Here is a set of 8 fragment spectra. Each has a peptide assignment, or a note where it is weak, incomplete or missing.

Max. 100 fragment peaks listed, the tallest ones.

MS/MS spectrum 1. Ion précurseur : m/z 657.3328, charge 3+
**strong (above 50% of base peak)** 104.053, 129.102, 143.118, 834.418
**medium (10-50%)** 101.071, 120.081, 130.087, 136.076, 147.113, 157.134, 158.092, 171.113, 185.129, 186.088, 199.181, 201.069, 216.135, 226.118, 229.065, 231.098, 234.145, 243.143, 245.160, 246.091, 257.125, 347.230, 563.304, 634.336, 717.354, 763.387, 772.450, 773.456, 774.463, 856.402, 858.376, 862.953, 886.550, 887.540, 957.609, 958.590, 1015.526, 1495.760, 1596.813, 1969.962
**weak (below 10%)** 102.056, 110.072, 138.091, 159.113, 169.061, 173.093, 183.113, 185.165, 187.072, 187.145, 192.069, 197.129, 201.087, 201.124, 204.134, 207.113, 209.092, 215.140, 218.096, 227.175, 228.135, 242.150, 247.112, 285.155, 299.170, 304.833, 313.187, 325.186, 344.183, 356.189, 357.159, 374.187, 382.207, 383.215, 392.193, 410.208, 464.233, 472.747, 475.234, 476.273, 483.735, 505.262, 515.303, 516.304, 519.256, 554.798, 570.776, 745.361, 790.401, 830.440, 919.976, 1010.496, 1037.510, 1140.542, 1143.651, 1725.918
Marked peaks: nothing assigned
First choice: no peptide assigned

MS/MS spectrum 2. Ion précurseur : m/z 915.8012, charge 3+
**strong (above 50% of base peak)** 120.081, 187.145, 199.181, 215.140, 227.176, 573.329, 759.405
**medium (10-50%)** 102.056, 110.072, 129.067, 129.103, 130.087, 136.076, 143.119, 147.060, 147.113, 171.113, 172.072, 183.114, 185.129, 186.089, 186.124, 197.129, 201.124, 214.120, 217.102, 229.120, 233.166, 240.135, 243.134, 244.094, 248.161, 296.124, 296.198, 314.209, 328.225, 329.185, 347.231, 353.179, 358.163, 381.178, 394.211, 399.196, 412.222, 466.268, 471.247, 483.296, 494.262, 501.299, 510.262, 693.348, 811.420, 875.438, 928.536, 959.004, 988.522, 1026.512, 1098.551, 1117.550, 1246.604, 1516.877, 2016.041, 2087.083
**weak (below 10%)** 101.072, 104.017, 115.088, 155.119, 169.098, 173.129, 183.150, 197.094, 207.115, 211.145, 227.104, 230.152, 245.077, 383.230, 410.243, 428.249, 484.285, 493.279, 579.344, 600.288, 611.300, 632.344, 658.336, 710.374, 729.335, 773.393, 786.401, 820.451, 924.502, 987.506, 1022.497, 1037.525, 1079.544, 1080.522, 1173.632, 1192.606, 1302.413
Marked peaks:
102.056 immonium E
110.072 immonium H
120.081 immonium F
129.103 y1-H2O
130.087 y1-NH3
147.113 y1
199.181 a2
227.176 b2
230.152 y2-H2O
248.161 y2
296.198 LTV-H2O internal
314.209 LTV internal
328.225 a3
358.163 LED internal
471.247 b4
510.262 y4
611.300 y5
632.344 b12^2+
693.348 y6-NH3
710.374 y6
811.420 y7
820.451 b7
924.502 y8
959.004 b18-H2O^2+
1079.544 b10
1080.522 y9-H2O
1098.551 y9
1192.606 b11
First choice: ILEDVHLGDSIAVN[+0.9840]GIC[+71.0371]LTVTDFTK
Probability correct: 0.90
Other possibilities: none

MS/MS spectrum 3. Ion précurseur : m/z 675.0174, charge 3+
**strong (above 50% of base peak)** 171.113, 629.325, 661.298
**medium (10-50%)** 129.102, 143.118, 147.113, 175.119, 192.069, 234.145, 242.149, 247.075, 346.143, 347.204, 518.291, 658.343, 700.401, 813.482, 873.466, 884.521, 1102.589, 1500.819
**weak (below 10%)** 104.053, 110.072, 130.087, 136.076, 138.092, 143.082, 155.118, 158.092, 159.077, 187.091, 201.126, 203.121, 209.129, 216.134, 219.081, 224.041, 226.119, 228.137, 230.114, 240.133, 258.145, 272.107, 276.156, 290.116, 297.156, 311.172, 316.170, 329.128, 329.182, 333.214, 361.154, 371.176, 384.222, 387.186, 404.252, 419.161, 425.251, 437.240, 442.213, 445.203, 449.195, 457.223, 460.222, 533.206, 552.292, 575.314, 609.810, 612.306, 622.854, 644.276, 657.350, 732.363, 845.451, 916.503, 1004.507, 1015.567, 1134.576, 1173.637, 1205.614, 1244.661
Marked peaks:
104.053 immonium M
129.102 y1-H2O
130.087 y1-NH3
147.113 y1
187.091 y3-H2O^2+
240.133 b2-NH3
258.145 y2-H2O
276.156 y2
437.240 y8^2+
552.292 y10^2+
609.810 y11^2+
658.343 y6
873.466 y8
1004.507 y9
First choice: KQLERM[Oxidation]DVMSKPLGDEK with an M+3 precursor
Probability correct: 0.90
Other possibilities: none
Modifications: oxidation on M6; Calculated mass: 2019.0129 Da; Intensity explained: 16%; Order not shown by the fragments: K1-M6, S10-K11, P12-D15

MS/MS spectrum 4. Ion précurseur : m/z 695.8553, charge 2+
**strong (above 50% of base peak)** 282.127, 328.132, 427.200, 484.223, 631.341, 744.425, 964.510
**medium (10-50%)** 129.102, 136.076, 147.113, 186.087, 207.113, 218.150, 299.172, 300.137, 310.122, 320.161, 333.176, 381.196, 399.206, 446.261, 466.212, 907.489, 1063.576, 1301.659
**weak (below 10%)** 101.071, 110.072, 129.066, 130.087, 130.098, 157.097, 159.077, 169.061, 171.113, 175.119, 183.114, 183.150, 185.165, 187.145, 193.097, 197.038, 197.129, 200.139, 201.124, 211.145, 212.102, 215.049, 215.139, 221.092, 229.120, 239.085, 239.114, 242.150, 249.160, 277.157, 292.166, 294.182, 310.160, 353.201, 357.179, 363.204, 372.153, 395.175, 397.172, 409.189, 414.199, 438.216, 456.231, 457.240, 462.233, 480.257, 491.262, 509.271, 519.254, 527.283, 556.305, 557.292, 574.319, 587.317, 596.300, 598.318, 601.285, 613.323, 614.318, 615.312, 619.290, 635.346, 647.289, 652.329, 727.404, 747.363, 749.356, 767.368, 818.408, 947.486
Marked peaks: nothing assigned
First choice: unidentified

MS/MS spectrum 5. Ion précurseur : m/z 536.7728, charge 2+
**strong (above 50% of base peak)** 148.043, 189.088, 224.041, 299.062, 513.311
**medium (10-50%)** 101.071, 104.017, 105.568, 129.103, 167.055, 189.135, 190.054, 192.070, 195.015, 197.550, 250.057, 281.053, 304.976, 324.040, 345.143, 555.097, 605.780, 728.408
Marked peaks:
101.071 immonium Q
189.088 a2
189.135 y1
345.143 b3
513.311 y4
728.408 y6
First choice: SEQNTPQVR[Methyl]
Probability correct: 0.40
Other possibilities: none

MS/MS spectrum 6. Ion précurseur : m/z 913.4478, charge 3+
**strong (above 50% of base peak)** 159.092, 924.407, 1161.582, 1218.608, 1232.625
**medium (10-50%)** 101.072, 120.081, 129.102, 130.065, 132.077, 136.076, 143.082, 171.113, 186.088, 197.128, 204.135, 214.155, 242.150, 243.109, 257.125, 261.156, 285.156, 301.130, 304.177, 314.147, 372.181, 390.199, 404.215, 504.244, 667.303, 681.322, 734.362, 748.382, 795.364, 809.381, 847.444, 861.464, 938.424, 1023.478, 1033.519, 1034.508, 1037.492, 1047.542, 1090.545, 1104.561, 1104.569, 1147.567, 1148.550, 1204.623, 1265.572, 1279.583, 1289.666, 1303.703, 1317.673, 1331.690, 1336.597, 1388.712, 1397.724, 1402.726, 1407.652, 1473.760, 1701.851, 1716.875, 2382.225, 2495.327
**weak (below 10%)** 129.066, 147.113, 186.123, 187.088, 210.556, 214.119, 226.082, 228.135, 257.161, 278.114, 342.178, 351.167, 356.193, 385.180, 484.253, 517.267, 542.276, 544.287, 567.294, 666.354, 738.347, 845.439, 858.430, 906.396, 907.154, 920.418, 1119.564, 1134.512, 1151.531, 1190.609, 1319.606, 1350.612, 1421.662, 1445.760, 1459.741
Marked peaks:
101.072 immonium Q
120.081 immonium F
129.066 GA internal
129.102 y1-H2O
136.076 immonium Y
143.082 AA internal
147.113 y1
159.092 immonium W
171.113 AV internal
186.088 AN internal
186.123 y2-H2O
187.088 y4-NH3^2+
204.135 y2
228.135 QV internal
242.150 AVA internal
243.109 NQ internal
257.125 AAN internal
261.156 y3
278.114 YN internal
285.156 GGAV internal
301.130 WGG internal
304.177 b2
314.147 ANQ internal
342.178 NQV internal
356.193 VAAN internal
372.181 y4-H2O
390.199 y4
504.244 y5
544.287 b4
666.354 b12^2+
667.303 y6
738.347 y7
748.382 b6
795.364 y8
809.381 y17-NH3^2+
858.430 b16^2+
861.464 b7
906.396 y9-H2O
924.407 y9
1023.478 y10
1047.542 b8
1104.561 b9
1134.512 y11-NH3
1151.531 y11
1161.582 b10
1204.623 a11
1232.625 b11
1265.572 y12
1303.703 a12
1319.606 y13-NH3
1331.690 b12
1336.597 y13
1402.726 b13
1407.652 y14
1473.760 b14
First choice: RFPE[Methyl]GFLWGGAVAANQVEGAYNEGGK
Probability correct: 0.80
Other possibilities: R[Methyl]FPEGFLWGGAVAANQVEGAYNEGGK - 0.05

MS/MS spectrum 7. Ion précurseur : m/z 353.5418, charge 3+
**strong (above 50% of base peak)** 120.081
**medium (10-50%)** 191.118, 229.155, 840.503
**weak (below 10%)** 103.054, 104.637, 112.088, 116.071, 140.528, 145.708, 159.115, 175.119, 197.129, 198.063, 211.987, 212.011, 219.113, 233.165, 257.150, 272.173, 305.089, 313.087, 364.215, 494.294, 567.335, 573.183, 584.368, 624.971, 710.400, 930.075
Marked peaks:
112.088 immonium R-NH3
120.081 immonium F
175.119 y1
191.118 a2
219.113 b2
229.155 LE[Methyl]-CO internal
257.150 LE[Methyl] internal
272.173 y2
364.215 y6^2+
494.294 y8^2+
567.335 y5-NH3
584.368 y5
710.400 y6-NH3
840.503 y7
First choice: AFLE[Methyl]GVRPR
Probability correct: 0.90
Other possibilities: none
Modifications: methylation on E4; Calculated mass: 1057.6033 Da; Intensity explained: 84%; Order not shown by the fragments: G5-R7

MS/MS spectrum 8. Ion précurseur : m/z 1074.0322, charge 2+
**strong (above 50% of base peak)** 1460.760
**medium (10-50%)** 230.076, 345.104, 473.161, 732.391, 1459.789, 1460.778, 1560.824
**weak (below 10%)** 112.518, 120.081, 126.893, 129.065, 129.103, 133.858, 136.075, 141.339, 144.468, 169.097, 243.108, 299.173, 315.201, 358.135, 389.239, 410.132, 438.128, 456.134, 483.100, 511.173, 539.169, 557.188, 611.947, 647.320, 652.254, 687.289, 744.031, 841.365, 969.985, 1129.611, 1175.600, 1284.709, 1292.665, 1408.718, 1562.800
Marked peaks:
129.065 b2
129.103 y1-H2O
136.075 immonium Y
169.097 PA internal
230.076 ND internal
243.108 b3
299.173 ALN internal
345.104 NDD internal
358.135 b4
389.239 y3
456.134 b5-NH3
473.161 b5
647.320 y5
687.289 b7
1129.611 y10
1292.665 y11
1460.760 y13
First choice: GANDDITPAYALNALEQ[Deamidated]IEK
Probability correct: 0.80
Other possibilities: none

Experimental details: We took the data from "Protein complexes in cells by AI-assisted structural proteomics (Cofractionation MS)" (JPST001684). The analysed material came from Bacillus subtilis subsp. subtilis str. 168. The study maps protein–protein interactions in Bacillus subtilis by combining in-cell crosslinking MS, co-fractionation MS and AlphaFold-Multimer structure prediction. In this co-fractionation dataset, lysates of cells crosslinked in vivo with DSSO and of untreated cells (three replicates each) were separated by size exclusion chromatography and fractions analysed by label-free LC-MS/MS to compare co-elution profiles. Protein digestion was performed with trypsin. Mass spectrometer: Q Exactive.